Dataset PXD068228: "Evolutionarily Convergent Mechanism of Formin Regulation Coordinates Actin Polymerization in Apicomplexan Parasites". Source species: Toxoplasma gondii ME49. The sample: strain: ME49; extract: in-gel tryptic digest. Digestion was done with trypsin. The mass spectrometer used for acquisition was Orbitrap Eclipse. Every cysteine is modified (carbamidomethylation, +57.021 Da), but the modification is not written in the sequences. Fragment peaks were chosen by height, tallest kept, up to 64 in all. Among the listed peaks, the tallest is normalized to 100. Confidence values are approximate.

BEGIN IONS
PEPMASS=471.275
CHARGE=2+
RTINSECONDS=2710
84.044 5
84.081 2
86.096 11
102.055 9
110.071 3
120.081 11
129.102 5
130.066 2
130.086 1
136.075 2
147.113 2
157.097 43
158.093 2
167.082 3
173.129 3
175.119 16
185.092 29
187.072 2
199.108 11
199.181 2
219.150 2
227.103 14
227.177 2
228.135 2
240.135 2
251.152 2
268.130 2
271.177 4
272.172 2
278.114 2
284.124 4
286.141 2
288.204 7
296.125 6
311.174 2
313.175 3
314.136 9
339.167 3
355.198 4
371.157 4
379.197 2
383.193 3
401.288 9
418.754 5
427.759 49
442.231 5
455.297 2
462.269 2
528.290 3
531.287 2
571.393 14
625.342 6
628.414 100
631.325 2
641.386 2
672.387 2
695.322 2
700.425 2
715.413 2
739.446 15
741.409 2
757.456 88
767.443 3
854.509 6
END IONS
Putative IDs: {"SPEGVALLR": 0.99}
Calculated mass: 940.5342 Da | Cleavages seen: 7 of 8 | From protein: Transmembrane protein (TGME49_311210, S8EUS1) | Observed mass: 940.535 Da | Residues the ladder does not order: V5-A6
Annotation: y6 628.414; y7 757.456; y8^2+ 427.759; a2 157.097; b2 185.092; y1 175.119; y7-H2O 739.446; y5 571.393; PE internal 227.103; PE-CO internal 199.108; immonium L/I 86.096; y3 401.288; immonium E 102.055; b3 314.136; y2 288.204; b3-H2O 296.125; y8 854.509; y8-H2O^2+ 418.754; immonium E-H2O 84.044; b4 371.157; y2-NH3 271.177; PEG internal 284.124; b2-H2O 167.082; PEGV internal 383.193; y1-NH3 158.093; GVA internal 228.135; a3 286.141; y4-NH3 455.297; p-H2O^2+ 462.269; EG internal 187.072; LL-CO internal 199.181; LL internal 227.177